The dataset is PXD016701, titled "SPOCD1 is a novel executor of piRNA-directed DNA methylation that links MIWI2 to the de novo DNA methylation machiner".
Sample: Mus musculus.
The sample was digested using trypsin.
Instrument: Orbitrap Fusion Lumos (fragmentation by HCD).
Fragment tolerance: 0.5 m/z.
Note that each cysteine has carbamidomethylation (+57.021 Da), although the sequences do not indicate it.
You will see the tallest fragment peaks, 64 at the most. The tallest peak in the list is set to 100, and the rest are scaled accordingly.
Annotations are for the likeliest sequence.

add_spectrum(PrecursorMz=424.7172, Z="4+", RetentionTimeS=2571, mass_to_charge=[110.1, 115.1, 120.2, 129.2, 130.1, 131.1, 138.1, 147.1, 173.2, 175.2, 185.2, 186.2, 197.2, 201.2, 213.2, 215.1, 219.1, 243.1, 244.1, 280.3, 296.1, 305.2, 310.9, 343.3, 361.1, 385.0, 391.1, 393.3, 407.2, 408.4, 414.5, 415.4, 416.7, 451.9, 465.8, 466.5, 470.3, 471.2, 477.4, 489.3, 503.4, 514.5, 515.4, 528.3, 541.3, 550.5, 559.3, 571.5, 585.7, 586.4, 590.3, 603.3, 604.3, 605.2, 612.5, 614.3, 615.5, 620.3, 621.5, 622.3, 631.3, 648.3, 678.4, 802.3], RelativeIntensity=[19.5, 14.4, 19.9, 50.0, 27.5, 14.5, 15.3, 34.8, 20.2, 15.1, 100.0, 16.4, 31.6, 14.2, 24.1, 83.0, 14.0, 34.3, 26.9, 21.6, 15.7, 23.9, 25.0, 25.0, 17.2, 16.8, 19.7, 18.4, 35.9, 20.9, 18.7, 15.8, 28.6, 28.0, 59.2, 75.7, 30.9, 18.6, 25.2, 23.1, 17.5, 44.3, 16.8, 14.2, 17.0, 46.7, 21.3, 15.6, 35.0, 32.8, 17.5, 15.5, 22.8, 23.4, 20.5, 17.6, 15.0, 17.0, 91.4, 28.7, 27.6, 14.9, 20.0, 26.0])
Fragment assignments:
* 147.1 = y1 +K
* 477.4 = y5
* 614.3 = y6 +H
* 802.3 = y8 +ST
* 470.3 = y9 2+ +H
* 550.5 = y10 2+ +C
* 585.7 = y11 2+ +A
* 621.5 = y12 2+ +A
* 213.2 = b2 +VI
* 407.2 = b11 3+
* 129.2 = y1-H2O
* 185.2 = a2
* 110.1 = immonium H
Top candidate: VIEIAACHSTHTSAAK
Est. probability: 0.99
Modified residues: only the fixed ones; Theoretical neutral mass: 1694.8410 Da; Cleavages seen: 9 of 15; Source protein: RCC1 and BTB domain-containing protein 1 (Rcbtb1, Q6NXM2); Position in protein: 286-301; Protein's organism: Mus musculus; Precursor neutral mass: 1694.840 Da; Order taken from the database: V1-I2, E3-I4, S9-T10, T12-A15